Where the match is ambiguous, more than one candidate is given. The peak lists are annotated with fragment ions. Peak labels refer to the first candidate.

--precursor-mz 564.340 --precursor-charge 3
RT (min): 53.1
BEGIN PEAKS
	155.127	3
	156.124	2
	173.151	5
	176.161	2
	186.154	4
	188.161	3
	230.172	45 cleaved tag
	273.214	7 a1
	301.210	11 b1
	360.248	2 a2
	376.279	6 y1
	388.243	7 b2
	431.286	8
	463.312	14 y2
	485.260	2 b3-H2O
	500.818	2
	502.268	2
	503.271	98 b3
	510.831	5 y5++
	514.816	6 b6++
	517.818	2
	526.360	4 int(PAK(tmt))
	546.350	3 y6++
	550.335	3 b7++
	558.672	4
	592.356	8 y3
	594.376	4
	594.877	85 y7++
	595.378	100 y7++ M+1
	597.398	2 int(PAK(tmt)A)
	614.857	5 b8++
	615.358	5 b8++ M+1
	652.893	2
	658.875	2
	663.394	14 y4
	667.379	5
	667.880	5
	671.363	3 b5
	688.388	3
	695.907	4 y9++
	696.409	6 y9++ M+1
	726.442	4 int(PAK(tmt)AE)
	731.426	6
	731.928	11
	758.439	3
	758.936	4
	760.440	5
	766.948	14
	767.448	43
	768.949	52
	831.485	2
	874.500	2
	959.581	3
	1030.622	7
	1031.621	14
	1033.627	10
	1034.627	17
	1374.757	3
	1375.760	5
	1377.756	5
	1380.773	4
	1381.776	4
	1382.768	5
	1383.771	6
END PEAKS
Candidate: (tmt)-ASDPAK(tmt)AESK(tmt) 0.99
Modified residues: a TMT 6/10/11-plex tag on the N-terminus, a TMT 6/10/11-plex tag on K6 and a TMT 6/10/11-plex tag on K10
Molecular formula: C65[13C]12H130N15[15N]3O23
Intensity explained: 61%
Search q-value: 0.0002
Protein: Putative cell wall binding repeat 2-containing protein (Dhaf_4483, B8FWI6)
Protein positions: 972-981

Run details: Organism(s): Desulfitobacterium hafniense DCB-2. The protein sample was treated with trypsin for digestion. The spectra come from Orbitrap Fusion Lumos, and fragmentation was by HCD.